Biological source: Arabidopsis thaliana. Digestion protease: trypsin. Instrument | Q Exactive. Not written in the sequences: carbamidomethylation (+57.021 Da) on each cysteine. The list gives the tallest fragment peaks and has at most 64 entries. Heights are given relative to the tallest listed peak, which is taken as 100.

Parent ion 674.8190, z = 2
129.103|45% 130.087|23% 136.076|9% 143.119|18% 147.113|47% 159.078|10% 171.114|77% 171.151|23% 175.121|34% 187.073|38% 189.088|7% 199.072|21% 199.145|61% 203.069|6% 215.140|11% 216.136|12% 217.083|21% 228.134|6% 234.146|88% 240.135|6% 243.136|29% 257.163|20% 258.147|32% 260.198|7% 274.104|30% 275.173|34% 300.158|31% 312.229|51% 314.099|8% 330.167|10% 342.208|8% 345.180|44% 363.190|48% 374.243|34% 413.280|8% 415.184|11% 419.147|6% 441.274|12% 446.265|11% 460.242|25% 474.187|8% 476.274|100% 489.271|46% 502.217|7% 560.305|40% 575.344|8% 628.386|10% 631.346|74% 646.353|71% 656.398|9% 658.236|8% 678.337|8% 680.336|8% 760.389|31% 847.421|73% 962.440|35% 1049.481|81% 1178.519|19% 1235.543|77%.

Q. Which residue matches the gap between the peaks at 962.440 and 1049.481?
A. The match is serine (S): gap 87.041, residue mass 87.032.

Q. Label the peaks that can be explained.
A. 129.103: y1-H2O, 130.087: y1-NH3, 143.119: a2, 147.113: y1, 159.078: int(GE-CO), 171.114: b2, 187.073: int(GE), 189.088: int(ES-CO), 199.072: int(ES-H2O), 203.069: int(SD), 217.083: int(ES), 228.134: int(VQ), 257.163: y2-H2O, 258.147: y2-NH3, 274.104: int(GES), 275.173: y2, 300.158: b3, 374.243: y3, 489.271: y4, 502.217: b5, 560.305: y5, 631.346: y6, 760.389: y7, 847.421: y8, 962.440: y9, 1049.481: y10, 1178.519: y11, 1235.543: y12

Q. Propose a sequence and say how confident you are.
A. IGESDSEAADVQK
ID confidence: near certain, 99%

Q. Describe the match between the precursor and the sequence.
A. By calculation the m/z is 674.8150, which means an error of +6.0 ppm.

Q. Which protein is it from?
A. Acid beta-fructofuranosidase 3, vacuolar (BFRUCT3, Q43348), residues 392 to 404; number of other genes with the same peptide: 5.

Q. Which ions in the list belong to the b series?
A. b2, b3 and b5.